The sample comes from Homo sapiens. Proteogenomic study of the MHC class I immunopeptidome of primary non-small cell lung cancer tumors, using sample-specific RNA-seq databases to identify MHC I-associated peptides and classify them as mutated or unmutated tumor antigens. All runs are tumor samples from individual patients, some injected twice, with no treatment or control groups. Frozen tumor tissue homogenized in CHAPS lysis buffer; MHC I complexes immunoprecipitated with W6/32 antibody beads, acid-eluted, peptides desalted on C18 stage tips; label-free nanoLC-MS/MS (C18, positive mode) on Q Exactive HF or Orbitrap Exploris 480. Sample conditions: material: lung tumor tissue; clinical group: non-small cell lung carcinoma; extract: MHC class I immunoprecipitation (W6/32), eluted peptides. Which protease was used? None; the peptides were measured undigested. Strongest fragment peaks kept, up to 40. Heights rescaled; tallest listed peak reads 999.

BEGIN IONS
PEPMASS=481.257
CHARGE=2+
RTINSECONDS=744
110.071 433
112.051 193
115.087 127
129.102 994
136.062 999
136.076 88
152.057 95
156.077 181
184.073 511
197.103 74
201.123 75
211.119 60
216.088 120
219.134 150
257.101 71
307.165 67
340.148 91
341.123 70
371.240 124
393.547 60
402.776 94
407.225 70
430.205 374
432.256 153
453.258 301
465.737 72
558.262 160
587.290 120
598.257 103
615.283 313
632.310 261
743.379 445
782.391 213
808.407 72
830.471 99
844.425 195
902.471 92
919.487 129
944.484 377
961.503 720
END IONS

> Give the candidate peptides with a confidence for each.
* ARSDQGKTV, 0.99

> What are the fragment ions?
| m/z | ion |
|---|---|
| 201.123 | y2-H2O |
| 211.119 | b2-NH3 |
| 219.134 | y2 |
| 430.205 | b4 |
| 558.262 | b5 |
| 587.290 | a6 |
| 598.257 | b6-NH3 |
| 615.283 | b6 |
| 743.379 | b7 |
| 844.425 | b8 |
| 961.503 | precursor |